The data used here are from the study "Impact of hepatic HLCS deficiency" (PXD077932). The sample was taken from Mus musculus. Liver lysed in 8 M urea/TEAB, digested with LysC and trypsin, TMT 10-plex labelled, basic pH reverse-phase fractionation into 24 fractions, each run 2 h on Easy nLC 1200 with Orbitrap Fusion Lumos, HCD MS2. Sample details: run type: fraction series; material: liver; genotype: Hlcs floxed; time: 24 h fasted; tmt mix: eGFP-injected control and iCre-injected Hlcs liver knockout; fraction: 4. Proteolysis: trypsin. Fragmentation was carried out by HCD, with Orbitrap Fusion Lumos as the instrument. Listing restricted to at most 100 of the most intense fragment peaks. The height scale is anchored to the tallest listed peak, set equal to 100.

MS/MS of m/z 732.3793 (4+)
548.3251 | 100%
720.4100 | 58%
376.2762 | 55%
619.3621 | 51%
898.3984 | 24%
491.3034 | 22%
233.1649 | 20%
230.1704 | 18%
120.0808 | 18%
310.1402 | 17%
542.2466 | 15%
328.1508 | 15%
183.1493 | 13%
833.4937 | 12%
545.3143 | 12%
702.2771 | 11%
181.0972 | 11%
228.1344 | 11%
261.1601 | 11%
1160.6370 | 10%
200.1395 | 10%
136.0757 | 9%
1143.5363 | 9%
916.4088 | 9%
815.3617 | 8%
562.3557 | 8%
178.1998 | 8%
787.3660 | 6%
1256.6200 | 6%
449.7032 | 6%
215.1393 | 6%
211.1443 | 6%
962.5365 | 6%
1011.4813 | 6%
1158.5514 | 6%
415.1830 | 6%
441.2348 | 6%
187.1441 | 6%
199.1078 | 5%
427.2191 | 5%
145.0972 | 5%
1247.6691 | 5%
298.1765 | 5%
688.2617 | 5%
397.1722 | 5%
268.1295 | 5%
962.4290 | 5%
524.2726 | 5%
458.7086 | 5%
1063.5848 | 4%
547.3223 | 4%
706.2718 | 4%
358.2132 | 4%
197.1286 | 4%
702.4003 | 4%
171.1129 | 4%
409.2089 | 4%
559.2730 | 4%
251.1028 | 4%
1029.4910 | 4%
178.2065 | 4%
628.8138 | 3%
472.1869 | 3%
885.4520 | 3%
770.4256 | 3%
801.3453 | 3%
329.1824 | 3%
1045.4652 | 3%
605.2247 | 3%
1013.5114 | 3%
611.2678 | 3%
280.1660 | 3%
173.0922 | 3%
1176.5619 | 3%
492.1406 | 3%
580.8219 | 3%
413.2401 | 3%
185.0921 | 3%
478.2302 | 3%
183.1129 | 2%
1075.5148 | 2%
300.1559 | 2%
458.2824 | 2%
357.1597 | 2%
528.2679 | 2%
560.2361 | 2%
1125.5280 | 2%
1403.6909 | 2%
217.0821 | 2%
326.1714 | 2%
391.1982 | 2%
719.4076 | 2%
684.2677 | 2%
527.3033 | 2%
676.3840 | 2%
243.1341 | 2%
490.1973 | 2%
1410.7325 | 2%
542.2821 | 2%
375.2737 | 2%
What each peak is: 548.33 (y3), 720.41 (y5), 376.28 (y1), 619.36 (y4), 491.30 (y2), 233.16 (a2), 230.17 (cleaved tag), 120.08 (imm F), 310.14 (internal PTE-H2O), 542.25 (internal PISED), 328.15 (internal PTE), 183.15 (internal PI-CO), 833.49 (y6), 702.28 (internal PISEDC[+57.0215]), 181.10 (internal PT-H2O), 228.13 (internal LN), 261.16 (b2), 1160.64 (y9), 200.14 (internal LN-CO), 136.08 (imm Y), 215.14 (internal LT), 211.14 (internal PI), 962.54 (y7), 1158.55 (b10-H2O), 415.18 (internal SPTE), 441.23 (internal PTEI), 187.14 (internal LT-CO), 199.11 (internal PT), 427.22 (internal PISE), 145.10 (internal TA-CO), 1247.67 (y10), 298.18 (internal PIS), 962.43 (b8), 1063.58 (y8), 358.21 (b3), 197.13 (internal LT-H2O), 702.40 (y5-H2O), 171.11 (internal PT-CO), 251.10 (internal YS), 329.18 (internal TLN), 280.17 (internal PIS-H2O), 173.09 (internal TA), 1176.56 (b10), 492.14 (internal SEDC[+57.0215]), 580.82 (y9++), 185.09 (internal SP), 478.23 (internal NIYS), 1075.51 (b9), 1403.69 (b12), 217.08 (internal SE), 391.20 (internal NIY), 243.13 (internal EI), 490.20 (internal DC[+57.0215]LT), 1410.73 (y11), 542.28 (internal PTEIT)
Candidate: IFPISEDC[+57.0215]LTLNIYSPTEITAGDK[+229.1629]
Chance of being right: 0.99
Chemical formula: C128[13C]4H209N28[15N]O43S | Mass error: -0.1 ppm | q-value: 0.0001 | Measured neutral mass: 2925.488 Da